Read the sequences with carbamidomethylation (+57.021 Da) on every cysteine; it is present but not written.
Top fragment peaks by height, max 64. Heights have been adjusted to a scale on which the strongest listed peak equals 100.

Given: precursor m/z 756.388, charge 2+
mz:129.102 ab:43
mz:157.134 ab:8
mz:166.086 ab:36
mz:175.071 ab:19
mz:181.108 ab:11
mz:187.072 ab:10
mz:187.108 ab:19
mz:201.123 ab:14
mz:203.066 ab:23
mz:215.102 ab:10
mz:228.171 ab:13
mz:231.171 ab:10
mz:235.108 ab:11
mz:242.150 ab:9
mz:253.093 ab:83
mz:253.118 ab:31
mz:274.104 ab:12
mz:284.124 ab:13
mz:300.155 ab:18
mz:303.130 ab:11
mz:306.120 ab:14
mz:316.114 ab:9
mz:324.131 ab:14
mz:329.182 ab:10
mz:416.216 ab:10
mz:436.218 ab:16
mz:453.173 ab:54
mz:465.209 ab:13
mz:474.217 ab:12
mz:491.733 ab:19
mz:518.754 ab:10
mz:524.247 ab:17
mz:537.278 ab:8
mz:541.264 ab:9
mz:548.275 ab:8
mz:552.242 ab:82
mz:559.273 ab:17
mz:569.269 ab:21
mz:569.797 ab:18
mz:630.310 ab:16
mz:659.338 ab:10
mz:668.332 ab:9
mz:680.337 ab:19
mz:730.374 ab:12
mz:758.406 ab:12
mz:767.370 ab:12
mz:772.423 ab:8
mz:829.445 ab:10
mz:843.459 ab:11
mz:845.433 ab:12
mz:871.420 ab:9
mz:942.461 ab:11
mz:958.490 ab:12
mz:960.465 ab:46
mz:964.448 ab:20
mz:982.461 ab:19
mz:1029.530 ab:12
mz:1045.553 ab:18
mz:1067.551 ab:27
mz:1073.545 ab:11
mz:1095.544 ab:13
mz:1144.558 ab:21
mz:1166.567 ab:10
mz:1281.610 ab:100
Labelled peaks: y2 = 231.17, b2 = 253.09, int. AEV = 300.16, int. SSQ = 303.13, b3-H2O = 306.12, int. DAE = 316.11, b3 = 324.13, int. SQI = 329.18, int. SSQI = 416.22, b4 = 453.17, b9(2+) = 491.73, a5 = 524.25, b10(2+) = 548.28, b5 = 552.24, b6 = 680.34, b7 = 767.37, b9-H2O = 964.45, b9 = 982.46, a10 = 1067.55, b10 = 1095.54, b12 = 1281.61
Candidates, best first:
1. HDAEVKSSQIADVL	secure
PTMs: none; Formula: C64H106N18O24; Calculated mass: 1510.7627 Da; Matched intensity: 46%; Cleavages seen: 9 of 13; Species: Caenorhabditis elegans

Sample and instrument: Biological source: Caenorhabditis elegans. Experimental condition: strain: syp-4::ha(ie29); gfp::cosa-1(meIs8); genotype: HA-tagged SYP-4, GFP-tagged COSA-1; material: meiotic nuclei from germline; time: young adult (48 hours after L1); medium: peptone-enriched nematode growth medium with E. coli OP50; treatment: bait: anti-HA antibody (SYP-4::HA); extract: anti-HA immunoprecipitation, in-gel digestion. Enzymatic digestion was performed using chymotrypsin.